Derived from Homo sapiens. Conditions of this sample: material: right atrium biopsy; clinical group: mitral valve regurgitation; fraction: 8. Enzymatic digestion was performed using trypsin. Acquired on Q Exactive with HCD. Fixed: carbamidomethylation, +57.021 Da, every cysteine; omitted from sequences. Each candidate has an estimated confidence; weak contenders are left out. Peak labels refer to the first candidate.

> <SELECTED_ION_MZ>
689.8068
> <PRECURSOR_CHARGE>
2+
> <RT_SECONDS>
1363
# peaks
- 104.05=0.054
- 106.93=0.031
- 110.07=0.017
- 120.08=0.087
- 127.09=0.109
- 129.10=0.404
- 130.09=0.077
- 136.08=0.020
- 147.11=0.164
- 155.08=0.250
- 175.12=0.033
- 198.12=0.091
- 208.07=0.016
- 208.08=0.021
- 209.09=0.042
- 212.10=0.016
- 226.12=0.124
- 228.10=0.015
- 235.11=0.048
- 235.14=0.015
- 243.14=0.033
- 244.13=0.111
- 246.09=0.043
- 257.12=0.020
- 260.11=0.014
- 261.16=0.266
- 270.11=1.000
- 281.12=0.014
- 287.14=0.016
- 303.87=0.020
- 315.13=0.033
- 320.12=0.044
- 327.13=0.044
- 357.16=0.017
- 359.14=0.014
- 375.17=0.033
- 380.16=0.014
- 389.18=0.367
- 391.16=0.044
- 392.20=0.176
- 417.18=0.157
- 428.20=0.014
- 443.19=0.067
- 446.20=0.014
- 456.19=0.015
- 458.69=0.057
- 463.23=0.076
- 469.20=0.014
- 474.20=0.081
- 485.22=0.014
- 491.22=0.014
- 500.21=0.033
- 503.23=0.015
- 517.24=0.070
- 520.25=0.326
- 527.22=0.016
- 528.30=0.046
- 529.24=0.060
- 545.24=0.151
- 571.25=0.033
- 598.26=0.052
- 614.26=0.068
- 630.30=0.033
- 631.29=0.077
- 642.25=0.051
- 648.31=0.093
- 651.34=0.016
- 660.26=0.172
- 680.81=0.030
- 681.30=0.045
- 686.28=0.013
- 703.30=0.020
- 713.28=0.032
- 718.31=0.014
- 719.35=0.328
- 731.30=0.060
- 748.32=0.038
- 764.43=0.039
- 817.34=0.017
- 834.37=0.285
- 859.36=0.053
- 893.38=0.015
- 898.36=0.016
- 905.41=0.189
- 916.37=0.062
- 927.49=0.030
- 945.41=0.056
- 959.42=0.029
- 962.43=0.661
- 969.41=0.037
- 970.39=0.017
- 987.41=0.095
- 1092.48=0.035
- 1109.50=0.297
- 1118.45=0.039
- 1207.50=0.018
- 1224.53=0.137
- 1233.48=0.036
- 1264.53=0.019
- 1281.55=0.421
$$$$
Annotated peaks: {"147.11": "y1", "261.16": "y2", "392.20": "y3", "463.23": "y4", "520.25": "y5", "648.31": "y6", "719.35": "y7", "834.37": "y8", "905.41": "y9", "962.43": "y10", "1109.50": "y11", "1224.53": "y12", "1281.55": "y13", "155.08": "b2", "270.11": "b3", "417.18": "b4", "474.20": "b5", "545.24": "b6", "660.26": "b7", "731.30": "b8", "859.36": "b9", "916.37": "b10", "987.41": "b11", "1118.45": "b12", "129.10": "y1-H2O", "130.09": "y1-NH3", "243.14": "y2-H2O", "244.13": "y2-NH3", "375.17": "y3-NH3", "446.20": "y4-NH3", "503.23": "y5-NH3", "631.29": "y6-NH3", "817.34": "y8-NH3", "945.41": "y10-NH3", "1092.48": "y11-NH3", "1207.50": "y12-NH3", "1264.53": "y13-NH3", "456.19": "b5-H2O", "527.22": "b6-H2O", "642.25": "b7-H2O", "713.28": "b8-H2O", "898.36": "b10-H2O", "969.41": "b11-H2O", "970.39": "b11-NH3", "127.09": "a2", "389.18": "a4", "517.24": "a6", "703.30": "a8", "959.42": "a11", "680.81": "precursor-H2O^2", "681.30": "precursor-NH3^2", "246.09": "internal-MN", "257.12": "internal-AQG", "260.11": "internal-GAM", "315.13": "internal-DAQ", "320.12": "internal-GDF", "391.16": "internal-DFGA", "104.05": "imm. M", "120.08": "imm. F"}
Suggested sequence: PGDFGADAQGAMNK
P(correct): 0.99
Mods: none | Elemental formula: C57H87N17O21S | Calculated monoisotopic mass: 1377.5983 Da | Intensity explained: 85% | Cleavages seen: 13 of 13 | From protein: Myoglobin (MB, P02144) | Taxon: Homo sapiens | Termini: one end was not made by the enzyme | Order not shown by the fragments: none